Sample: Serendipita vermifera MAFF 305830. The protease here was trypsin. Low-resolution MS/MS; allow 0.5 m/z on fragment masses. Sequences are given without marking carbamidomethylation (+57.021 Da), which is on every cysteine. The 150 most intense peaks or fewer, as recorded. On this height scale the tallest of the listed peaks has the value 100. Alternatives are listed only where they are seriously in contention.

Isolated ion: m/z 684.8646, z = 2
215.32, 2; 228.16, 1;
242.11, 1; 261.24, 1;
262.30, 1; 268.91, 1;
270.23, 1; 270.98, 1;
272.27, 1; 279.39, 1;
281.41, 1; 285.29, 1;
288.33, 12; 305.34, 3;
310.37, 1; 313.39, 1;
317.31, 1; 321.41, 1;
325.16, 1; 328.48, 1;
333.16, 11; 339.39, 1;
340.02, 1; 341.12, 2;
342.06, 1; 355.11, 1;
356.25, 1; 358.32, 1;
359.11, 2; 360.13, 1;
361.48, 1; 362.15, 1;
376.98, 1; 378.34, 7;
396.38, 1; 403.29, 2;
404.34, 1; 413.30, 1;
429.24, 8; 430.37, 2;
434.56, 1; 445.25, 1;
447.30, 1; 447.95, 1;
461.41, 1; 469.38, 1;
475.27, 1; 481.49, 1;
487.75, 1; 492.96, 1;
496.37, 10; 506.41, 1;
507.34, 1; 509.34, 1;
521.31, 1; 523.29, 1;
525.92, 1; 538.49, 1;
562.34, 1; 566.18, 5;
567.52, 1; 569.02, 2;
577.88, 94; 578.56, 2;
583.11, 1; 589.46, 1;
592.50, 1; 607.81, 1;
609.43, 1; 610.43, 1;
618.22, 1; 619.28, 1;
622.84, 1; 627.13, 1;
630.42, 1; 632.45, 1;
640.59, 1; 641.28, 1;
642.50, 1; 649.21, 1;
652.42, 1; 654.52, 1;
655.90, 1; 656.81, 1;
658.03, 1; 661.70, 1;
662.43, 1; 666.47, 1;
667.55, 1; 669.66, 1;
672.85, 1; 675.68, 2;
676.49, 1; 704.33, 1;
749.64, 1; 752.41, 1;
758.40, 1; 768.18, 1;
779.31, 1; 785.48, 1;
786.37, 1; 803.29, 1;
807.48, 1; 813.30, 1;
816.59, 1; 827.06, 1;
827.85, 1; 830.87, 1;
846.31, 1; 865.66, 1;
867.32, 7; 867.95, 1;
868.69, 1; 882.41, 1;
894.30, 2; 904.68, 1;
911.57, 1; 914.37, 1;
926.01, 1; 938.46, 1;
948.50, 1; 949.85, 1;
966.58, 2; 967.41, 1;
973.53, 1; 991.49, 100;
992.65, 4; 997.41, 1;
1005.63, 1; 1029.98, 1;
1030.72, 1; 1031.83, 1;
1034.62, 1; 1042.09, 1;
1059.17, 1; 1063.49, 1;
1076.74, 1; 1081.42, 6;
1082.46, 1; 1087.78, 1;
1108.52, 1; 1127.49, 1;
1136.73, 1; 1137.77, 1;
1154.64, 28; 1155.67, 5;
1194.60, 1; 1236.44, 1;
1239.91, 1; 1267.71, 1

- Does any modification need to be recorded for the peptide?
  None.

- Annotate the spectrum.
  [(288.33, "y2"), (378.34, "b3"), (496.37, "y8++"), (566.18, "y4"), (569.02, "y9-H2O++"), (577.88, "y9++"), (894.30, "y7"), (991.49, "y8"), (992.65, "y8 M+1"), (1081.42, "b9"), (1082.46, "b9 M+1"), (1154.64, "y9"), (1155.67, "y9 M+1")]

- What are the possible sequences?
  TLYPSQIYDIR 0.99

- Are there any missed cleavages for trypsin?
  There are none.

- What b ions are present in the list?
  b3 and b9.

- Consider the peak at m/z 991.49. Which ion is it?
  The peak at m/z 991.49 belongs to y8, i.e. the last 8 residues (PSQIYDIR), charge 1+.

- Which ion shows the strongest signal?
  The annotation at m/z 991.49 is y8, which stands for the last 8 residues (PSQIYDIR), charge 1+.